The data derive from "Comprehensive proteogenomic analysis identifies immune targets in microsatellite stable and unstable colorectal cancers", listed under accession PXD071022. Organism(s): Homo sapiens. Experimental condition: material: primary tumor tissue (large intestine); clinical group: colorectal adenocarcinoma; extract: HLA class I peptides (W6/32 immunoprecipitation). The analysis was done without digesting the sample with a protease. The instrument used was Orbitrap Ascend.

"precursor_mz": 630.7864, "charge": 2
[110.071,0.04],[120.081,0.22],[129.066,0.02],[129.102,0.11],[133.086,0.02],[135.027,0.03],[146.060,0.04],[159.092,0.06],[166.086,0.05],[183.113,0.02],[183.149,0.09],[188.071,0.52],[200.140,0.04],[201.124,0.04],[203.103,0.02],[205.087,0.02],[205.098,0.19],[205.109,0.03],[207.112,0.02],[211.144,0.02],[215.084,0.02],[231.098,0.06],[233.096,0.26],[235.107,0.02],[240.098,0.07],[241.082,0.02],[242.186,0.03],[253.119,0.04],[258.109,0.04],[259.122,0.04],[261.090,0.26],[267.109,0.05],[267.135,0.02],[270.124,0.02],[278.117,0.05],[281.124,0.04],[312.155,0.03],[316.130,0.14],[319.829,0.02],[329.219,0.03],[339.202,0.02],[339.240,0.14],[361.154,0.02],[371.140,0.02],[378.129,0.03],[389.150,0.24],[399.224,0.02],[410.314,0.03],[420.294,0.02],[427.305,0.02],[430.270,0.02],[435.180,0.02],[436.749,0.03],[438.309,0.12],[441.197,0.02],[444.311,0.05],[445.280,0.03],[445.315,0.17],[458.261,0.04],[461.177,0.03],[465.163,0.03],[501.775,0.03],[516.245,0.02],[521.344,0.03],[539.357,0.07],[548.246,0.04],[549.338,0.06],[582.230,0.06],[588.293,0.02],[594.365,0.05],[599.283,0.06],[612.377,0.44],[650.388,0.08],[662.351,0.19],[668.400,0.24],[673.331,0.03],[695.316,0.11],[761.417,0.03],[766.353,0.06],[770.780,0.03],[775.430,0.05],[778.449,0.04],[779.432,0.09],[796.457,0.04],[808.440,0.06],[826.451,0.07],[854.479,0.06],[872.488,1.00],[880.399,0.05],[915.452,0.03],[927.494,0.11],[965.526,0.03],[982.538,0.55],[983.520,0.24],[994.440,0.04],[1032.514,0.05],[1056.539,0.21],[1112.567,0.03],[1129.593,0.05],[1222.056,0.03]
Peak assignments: 166.086 y1 | 267.135 y2 | 267.109 b2 | 582.230 b4 | 695.316 b5 | 766.353 b6 | 880.399 b7 | 994.440 b8 | 548.246 b9²⁺ | 435.180 b3-H2O | 110.071 immonium H | 120.081 immonium F | 159.092 immonium W
Sequences that fit: {"HEWEIANNTF": "90%"}
Modifications: none | Chemical formula: C57H77N15O18 | Mass error: +0.9 ppm | Matched intensity: 10% | Bonds covered: 7 of 9 | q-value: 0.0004 | Protein match: N-acetylglucosamine-1-phosphotransferase subunit gamma (GNPTG, Q9UJJ9) | Taxon: Homo sapiens | Precursor neutral mass: 1259.558 Da | Order not fixed by the main ion series: H1-E2, W3-E4
Likely also present: MEQPIKVTEW, 2+, precursor 630.82. Ions: 205.098 y1 | 261.090 b2 | 389.150 b3 | 599.283 b5 | 662.351 y5 | 826.451 b7 | 872.488 y7 | 927.494 b8 | 1056.539 b9 | 1129.593 y9